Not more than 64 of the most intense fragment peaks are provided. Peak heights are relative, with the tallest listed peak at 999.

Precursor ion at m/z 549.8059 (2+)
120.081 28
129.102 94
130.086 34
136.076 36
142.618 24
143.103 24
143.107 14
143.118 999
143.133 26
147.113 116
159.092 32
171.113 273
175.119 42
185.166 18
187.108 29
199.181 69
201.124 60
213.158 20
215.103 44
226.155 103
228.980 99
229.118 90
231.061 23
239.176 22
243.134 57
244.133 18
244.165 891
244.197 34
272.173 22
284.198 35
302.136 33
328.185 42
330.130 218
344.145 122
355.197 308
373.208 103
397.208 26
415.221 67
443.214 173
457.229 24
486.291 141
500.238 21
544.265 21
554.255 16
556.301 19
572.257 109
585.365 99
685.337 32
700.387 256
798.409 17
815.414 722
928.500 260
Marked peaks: 147.113 y1, 244.165 y2, 373.208 y3, 486.291 y4, 585.365 y5, 700.387 y6, 815.414 y7, 928.500 y8, 171.113 b2, 284.198 b3, 129.102 y1-H2O, 130.086 y1-NH3, 226.155 y2-H2O, 355.197 y3-H2O, 143.118 a2, 185.166 int(VI-CO), 187.108 int(DV-CO), 201.124 int(ID-CO), 213.158 int(VI), 215.103 int(DV), 229.118 int(ID), 231.061 int(DD), 243.134 int(IE), 328.185 int(DVI), 330.130 int(DDV), 344.145 int(IDD), 443.214 int(IDDV), 457.229 int(LIDD)
Leading candidate: GLIDDVIEPK (secure, 99%)
Chemical formula: C49H83N11O17
Calculated mass: 1097.5968 Da
Precursor error: +0.4 ppm
Backbone bonds with an ion: 8 of 9
Precursor neutral mass: 1097.597 Da

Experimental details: Recorded for this sample: organism: Metallosphaera javensis; material: whole cells; treatment: none (host monoculture). Protease: trypsin. Fragmentation: HCD; instrument: Orbitrap Exploris 480.